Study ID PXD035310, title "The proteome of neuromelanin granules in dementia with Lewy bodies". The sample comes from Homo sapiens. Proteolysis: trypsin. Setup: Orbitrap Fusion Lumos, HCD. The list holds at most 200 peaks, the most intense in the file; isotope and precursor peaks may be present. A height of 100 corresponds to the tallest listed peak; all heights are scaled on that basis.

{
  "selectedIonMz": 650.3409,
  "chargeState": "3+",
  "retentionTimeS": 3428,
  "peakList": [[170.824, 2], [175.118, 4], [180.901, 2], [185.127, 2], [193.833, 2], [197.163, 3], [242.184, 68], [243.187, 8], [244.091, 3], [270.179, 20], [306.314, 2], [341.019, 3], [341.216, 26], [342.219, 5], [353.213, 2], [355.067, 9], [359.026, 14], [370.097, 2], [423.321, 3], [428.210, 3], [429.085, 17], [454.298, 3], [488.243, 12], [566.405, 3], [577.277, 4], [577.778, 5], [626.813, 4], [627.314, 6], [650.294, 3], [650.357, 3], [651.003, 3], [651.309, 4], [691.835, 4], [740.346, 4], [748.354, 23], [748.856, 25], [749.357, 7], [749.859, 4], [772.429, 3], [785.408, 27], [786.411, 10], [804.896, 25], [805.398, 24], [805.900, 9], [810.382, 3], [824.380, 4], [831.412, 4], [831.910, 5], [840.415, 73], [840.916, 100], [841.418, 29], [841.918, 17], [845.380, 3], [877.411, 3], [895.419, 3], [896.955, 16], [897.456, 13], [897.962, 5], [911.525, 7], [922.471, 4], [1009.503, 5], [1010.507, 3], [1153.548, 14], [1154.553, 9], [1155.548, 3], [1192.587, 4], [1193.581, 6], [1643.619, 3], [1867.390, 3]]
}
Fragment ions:
175.118: y1
185.127: int(IA)
242.184: a2
243.187: a2 13C
244.091: int(NE)
270.179: b2
341.216: b3
342.219: b3 13C
428.210: int(AINE)
454.298: b4
488.243: y4
577.277: y11^2
577.778: y11^2 13C
626.813: y12^2
627.314: y12^2 13C
748.354: y14^2
748.856: y14^2 13C
749.357: y14^2 13C2
749.859: y14^2 13C3
785.408: y7
786.411: y7 13C
804.896: y15^2
805.398: y15^2 13C
805.900: y15^2 13C2
831.412: y16-H2O^2
831.910: y16-H2O^2 13C
840.415: y16^2
840.916: y16^2 13C
841.418: y16^2 13C2
841.918: y16^2 13C3
896.955: y17^2
897.456: y17^2 13C
897.962: y17^2 13C2
922.471: y8
1009.503: y9
1010.507: y9 13C
1153.548: y11
1154.553: y11 13C
1155.548: y11 13C2
Top candidate: [Carbamidomethyl]-VIAINEVGSSHPSLPSER (prob. 0.80)
Observed mass: 1948.001 Da